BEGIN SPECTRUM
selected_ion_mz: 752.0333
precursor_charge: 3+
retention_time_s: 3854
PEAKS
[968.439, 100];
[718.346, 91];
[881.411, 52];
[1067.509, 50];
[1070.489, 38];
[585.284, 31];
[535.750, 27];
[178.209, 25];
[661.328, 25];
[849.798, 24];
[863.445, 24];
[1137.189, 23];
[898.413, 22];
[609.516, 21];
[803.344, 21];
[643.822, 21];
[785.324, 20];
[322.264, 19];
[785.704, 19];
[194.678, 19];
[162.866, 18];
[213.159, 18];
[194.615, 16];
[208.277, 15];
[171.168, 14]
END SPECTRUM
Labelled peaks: 661.328 is y(6), 718.346 is y(7), 881.411 is y(8), 968.439 is y(9), 1067.509 is y(10), 803.344 is b(8), 785.324 is b(8)-H2O, 898.413 is b(9)-H2O, 1070.489 is b(11)-H2O, 213.159 is internal-VL
Leading candidate: VGDDESTVLATVVSYGEQASAR (probable)
Monoisotopic mass: 2253.0761 Da; Error: +0.9 ppm; Share of listed intensity explained: 58%; Residues the ladder does not order: V1-V8, L9-V12, E17-R22

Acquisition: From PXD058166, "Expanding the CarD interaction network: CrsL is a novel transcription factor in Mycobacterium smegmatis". This one is from Mycolicibacterium smegmatis. Sample conditions: material: cells; genotype: CarD-FLAG; treatment: anhydrotetracycline induction; dose: 1 ng/mL anhydrotetracycline; time: stationary phase (24 h); medium: Middlebrook 7H9 with 0.2% glycerol and 0.05% Tween 80; extract: anti-FLAG immunoprecipitation eluate. The peptides come from proteins digested with trypsin. The measurements used Orbitrap Fusion Lumos as the mass spectrometer and HCD for fragmentation.